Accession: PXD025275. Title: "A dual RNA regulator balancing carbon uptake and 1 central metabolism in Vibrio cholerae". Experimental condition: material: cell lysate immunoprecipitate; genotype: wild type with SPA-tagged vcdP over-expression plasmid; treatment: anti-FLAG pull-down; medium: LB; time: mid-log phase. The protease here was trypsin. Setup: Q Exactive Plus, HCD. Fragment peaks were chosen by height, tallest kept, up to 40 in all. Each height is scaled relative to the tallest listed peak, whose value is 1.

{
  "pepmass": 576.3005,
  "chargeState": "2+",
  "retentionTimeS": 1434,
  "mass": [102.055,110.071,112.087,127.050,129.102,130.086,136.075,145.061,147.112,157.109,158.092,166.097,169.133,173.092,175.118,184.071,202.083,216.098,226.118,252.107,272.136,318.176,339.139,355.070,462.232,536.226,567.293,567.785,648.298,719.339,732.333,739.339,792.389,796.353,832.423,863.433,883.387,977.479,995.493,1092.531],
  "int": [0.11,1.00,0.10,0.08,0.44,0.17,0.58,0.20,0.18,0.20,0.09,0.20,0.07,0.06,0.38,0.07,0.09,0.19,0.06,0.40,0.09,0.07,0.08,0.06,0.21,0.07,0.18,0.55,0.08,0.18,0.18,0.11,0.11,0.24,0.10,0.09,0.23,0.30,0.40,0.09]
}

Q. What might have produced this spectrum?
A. RYIASSNANR
Match confidence: secure, 99%

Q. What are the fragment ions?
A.
- imm(R-NH3), 112.087
- imm(Y), 136.075
- y1-H2O, 157.109
- y1-NH3, 158.092
- y1, 175.118
- y2-NH3, 272.136
- p-H2O^2+, 567.293
- p-NH3^2+, 567.785
- y6, 648.298
- y7, 719.339
- b7, 792.389
- y8, 832.423
- b8, 863.433
- b9, 977.479
- y9, 995.493